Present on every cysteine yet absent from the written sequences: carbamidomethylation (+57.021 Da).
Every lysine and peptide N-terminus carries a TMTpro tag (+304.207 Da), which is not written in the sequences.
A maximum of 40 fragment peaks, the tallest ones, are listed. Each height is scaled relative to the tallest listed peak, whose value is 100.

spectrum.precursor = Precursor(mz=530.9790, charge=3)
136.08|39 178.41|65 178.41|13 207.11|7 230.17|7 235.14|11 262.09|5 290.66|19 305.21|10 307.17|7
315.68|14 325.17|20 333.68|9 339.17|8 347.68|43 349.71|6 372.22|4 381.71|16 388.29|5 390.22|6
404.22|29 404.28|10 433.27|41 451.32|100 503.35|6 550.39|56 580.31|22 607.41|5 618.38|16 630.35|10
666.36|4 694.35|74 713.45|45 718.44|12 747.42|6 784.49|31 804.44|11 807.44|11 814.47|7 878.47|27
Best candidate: QM(ox)NLAYVK
Est. probability: 99%
Molecular formula: C59[13C]14H121N13[15N]4O19S; Calculated monoisotopic mass: 1589.9096 Da; Precursor error: +3.5 ppm; Share of listed intensity explained: 58%; Bond coverage: 7 of 7; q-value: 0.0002; From protein: Glycerol-3-phosphate dehydrogenase, mitochondrial (GPD2, P43304); Location: 34-41; Species: Homo sapiens; Order taken from the database: none
Assigned peaks:
136.08  immonium Y
262.09  M(ox)N internal
305.21  whole tag
433.27  b1
451.32  y1
550.39  y2
580.31  b2
630.35  b3-CH4SO
666.36  a3
694.35  b3
713.45  y3
784.49  y4
807.44  b4
814.47  b5-CH4SO
878.47  b5

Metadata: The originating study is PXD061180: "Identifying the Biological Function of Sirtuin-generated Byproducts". Species sampled: Homo sapiens. Peptides were generated by digestion with trypsin. Data were collected with HCD fragmentation on Orbitrap Fusion Lumos.